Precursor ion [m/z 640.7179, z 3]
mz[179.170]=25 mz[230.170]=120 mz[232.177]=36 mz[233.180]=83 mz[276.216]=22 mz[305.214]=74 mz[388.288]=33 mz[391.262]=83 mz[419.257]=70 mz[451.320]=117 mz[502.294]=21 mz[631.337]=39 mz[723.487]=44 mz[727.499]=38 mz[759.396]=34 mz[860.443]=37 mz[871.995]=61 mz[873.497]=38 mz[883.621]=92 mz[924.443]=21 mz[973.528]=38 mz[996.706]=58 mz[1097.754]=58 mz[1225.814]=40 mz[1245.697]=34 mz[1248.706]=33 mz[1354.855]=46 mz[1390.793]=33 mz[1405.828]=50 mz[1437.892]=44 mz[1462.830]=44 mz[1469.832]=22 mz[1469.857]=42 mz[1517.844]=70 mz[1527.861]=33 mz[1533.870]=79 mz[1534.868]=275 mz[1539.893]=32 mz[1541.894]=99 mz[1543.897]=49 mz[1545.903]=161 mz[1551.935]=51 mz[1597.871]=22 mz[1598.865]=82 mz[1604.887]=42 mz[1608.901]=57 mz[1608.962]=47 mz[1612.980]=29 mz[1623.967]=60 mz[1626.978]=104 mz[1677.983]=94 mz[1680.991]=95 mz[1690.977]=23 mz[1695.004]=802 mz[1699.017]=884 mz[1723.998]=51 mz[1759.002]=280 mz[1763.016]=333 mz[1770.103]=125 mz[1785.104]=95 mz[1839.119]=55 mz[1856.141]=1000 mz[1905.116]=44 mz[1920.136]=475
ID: [TMTpro]-NM[Oxidation]ERWK[TMTpro]K[TMTpro]
Reliability: 0.90
Molecular formula: C67[13C]21H145N17[15N]6O21S
Error: +4.5 ppm
Intensity explained: 17%
Bond coverage: 5 of 6
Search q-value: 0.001
Protein match: Protein lin-37 homolog isoform X1 (LIN37, A0A9F2WEH6)
Residues: 213-219
Taxon: Python bivittatus
Order taken from the database: R4-W5
Fragment matches: 451.320 y1, 883.621 y2, 1225.814 y4, 1354.855 y5, 419.257 b1, 1469.832 b6, 1437.892 y6-CH4SO, 502.294 b2-CH4SO, 631.337 b3-CH4SO, 973.528 b5-CH4SO, 1405.828 b6-CH4SO, 391.262 a1, 1920.136 precursor, 305.214 cleaved tag

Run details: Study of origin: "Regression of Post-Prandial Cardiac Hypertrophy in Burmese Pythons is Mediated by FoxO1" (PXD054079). Derived from Python bivittatus. Recorded for this sample: material: heart ventricle tissue; mixed: pooled feeding timepoints (TMT multiplex). Digest: trypsin. MS/MS acquired on Q Exactive HF-X. Fragment peaks have been charge-reduced to 1+ wherever their charge could be determined.